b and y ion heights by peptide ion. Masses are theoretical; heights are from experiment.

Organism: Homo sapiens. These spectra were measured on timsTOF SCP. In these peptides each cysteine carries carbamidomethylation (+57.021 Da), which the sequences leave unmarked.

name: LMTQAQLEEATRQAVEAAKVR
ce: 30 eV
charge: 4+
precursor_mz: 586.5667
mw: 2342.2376
peak_mz: [245.1318,272.6819,346.1795,386.7374,402.2823,473.3195,544.3566,545.2752,564.3358,614.8597,650.3782,673.3992,686.8481,714.8995,772.4676,779.4208,835.9628,899.9921,900.4515,915.4604,935.5107]
I: [48,100,28,66,67,40,62,42,34,34,13,78,67,65,29,77,60,38,59,67,48]
ann: ["b2","y5²⁺","b3","y7²⁺","y3","y4","y5","b5","y10²⁺","y11²⁺","y12²⁺","y6","b12²⁺","y13²⁺","y7","y14²⁺","y15²⁺","y16²⁺","b16²⁺","b8","y17²⁺"]

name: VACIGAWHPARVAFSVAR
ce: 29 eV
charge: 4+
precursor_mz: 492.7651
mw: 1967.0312
peak_mz: [331.1435,345.2245,537.3143,579.3250,605.8438,650.3621,749.4304,762.9128,819.4548]
I: [38,58,100,44,38,40,47,99,54]
ann: ["b3","y3","y10²⁺","y5","y11²⁺","y6","y7","y14²⁺","y15²⁺"]

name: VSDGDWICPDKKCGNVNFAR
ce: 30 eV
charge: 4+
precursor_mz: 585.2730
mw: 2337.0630
peak_mz: [393.2245,469.2191,507.2674,533.2665,597.3140,606.3358,654.8275,660.2624,701.3270,703.3539,720.3787,777.4002,783.3692,839.9113,937.4308]
I: [66,76,46,20,82,47,60,23,44,64,52,29,100,64,15]
ann: ["y3","y8²⁺","y4","y9²⁺","y10²⁺","y5","y11²⁺","b6","b12²⁺","y12²⁺","y6","y7","y13²⁺","y14²⁺","y8"]

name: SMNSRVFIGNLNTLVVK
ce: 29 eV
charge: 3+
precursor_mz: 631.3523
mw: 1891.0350
peak_mz: [246.1812,333.1227,345.2496,458.3337,468.2420,479.2900,553.7742,559.3813,576.2559,609.3663,673.4243,675.3243,774.4036,780.4670,786.5084,822.3927,837.4885,900.5513,903.0087,935.4767,957.5728,1070.6569,1106.5411,1219.6252]
I: [9,43,31,66,73,42,46,41,23,57,100,72,42,36,71,44,64,57,68,43,86,21,66,40]
ann: ["y2","b3","y3","y4","b8²⁺","y9²⁺","b10²⁺","y5","b5","y11²⁺","y6","b6","b14²⁺","y14²⁺","y7","b7","y15²⁺","y8","y16²⁺","b8","y9","y10","b10","b11"]

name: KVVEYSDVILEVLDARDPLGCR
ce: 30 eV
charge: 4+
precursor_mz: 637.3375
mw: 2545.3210
peak_mz: [456.2816,472.7402,530.2537,586.7957,602.3079,619.3450,636.3299,700.8512,717.3348,757.3932,813.9352,821.4039,920.4724,1033.5564]
I: [28,41,33,41,100,9,57,47,16,72,37,34,74,49]
ann: ["b4","y8²⁺","y9²⁺","y10²⁺","y5","b5","y11²⁺","y12²⁺","y6","y13²⁺","y14²⁺","b7","b8","b9"]

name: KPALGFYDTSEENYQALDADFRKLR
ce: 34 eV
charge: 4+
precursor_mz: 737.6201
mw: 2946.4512
peak_mz: [288.2030,360.2374,410.2762,453.2694,467.2976,497.2556,510.7829,567.3250,602.8435,614.3661,666.8727,669.8143,719.4675,726.8357,748.4044,777.4294,805.4259,808.3674,869.9472,892.4564,934.4685,993.5040]
I: [42,43,48,58,48,57,86,48,57,40,100,62,38,43,50,18,8,52,33,7,41,11]
ann: ["y2","y5²⁺","b4","y7²⁺","b5","b9²⁺","y8²⁺","y9²⁺","y10²⁺","b6","y11²⁺","b12²⁺","y5","b13²⁺","y12²⁺","b7","y13²⁺","b14²⁺","y14²⁺","b8","y15²⁺","b9"]

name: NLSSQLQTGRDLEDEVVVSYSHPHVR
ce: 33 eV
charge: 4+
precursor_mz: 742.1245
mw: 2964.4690
peak_mz: [228.1343,274.1874,315.1663,323.1826,366.6986,402.1983,411.2463,448.2303,491.7463,508.2990,530.2569,541.2805,590.8147,643.3409,645.3580,657.3441,732.3900,762.3837,826.9050,895.4533,982.4854,992.5027,1019.0110,1081.5537,1180.6222]
I: [100,52,37,17,46,34,59,79,95,80,82,95,72,42,47,33,9,69,84,41,40,67,22,35,31]
ann: ["b2","y2","b3","y5²⁺","y6²⁺","b4","y3","y7²⁺","y8²⁺","y4","b5","y9²⁺","y10²⁺","b6","y5","b12²⁺","y6","y13²⁺","y14²⁺","y7","y8","b18²⁺","y17²⁺","y9","y10"]

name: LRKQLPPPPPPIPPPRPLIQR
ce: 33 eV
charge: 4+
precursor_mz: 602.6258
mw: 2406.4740
peak_mz: [368.7451,391.7534,417.2714,465.7978,537.3326,642.4009,690.9274,736.4828,739.4537,787.9801,833.5356]
I: [100,9,97,75,47,69,53,57,45,32,9]
ann: ["b6²⁺","y6²⁺","b7²⁺","b8²⁺","y9²⁺","y11²⁺","y12²⁺","b6","y13²⁺","y14²⁺","b7"]

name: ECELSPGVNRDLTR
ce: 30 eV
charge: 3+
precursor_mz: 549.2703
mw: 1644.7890
peak_mz: [276.1666,290.0805,387.7145,389.2507,419.1231,437.2487,465.7594,504.2776,514.2858,532.2072,557.8018,614.3439,678.8651,758.8805,774.4217,872.3818,930.5115]
I: [55,55,39,49,47,34,72,29,86,81,100,69,70,56,6,57,38]
ann: ["y2","b2","y6²⁺","y3","b3","y7²⁺","y8²⁺","y4","y9²⁺","b4","y10²⁺","y11²⁺","y12²⁺","y13²⁺","y6","b8","y8"]

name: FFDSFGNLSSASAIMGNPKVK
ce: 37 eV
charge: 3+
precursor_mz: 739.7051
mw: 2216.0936
peak_mz: [246.1812,295.1441,374.2762,410.1711,471.3289,479.2811,497.2031,522.7972,585.3719,601.8317,642.3933,644.2715,645.3477,701.2930,758.9113,773.4338,787.4219,815.3359,860.9562,886.5179,904.4722,928.4199,957.5550,961.9857,1035.5199,1036.0013,1044.5870,1115.6241,1202.6561,1289.6882,1402.7722]
I: [8,21,7,41,100,12,18,10,10,21,30,33,21,15,25,47,33,25,10,27,31,12,10,9,13,19,17,12,5,14,5]
ann: ["y2","b2","y3","b3","y4","y9²⁺","b4","y10²⁺","y5","y12²⁺","y6","b5","y13²⁺","b6","y15²⁺","y7","y16²⁺","b7","y17²⁺","y8","y18²⁺","b8","y9","y19²⁺","y20²⁺","b20²⁺","y10","y11","y12","y13","y14"]

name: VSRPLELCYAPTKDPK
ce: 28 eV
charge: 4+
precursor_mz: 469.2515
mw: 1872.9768
peak_mz: [244.1474,244.1656,343.2088,460.2478,487.2875,553.3456,588.3351,682.3882,685.3879,756.4250,795.4723,919.4883,955.5030]
I: [33,32,86,100,43,52,26,41,43,55,48,35,40]
ann: ["y4²⁺","y2","b3","y8²⁺","y4","b5","y5","b6","y6","y7","b7","y8","b8"]